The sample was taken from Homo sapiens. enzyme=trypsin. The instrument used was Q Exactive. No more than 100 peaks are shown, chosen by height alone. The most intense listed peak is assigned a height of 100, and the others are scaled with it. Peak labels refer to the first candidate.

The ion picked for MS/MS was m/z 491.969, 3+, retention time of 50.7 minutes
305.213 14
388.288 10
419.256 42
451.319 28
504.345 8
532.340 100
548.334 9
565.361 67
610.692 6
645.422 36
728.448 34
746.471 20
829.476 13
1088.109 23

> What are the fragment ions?
305.213 = intact tag, 419.256 = b1, 451.319 = y1, 504.345 = a2, 532.340 = b2, 548.334 = y2-17, 565.361 = y2, 645.422 = b3, 746.471 = b4, 829.476 = y4

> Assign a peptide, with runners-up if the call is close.
  [+304.2071]-NILTYNK[+304.2071] (99%)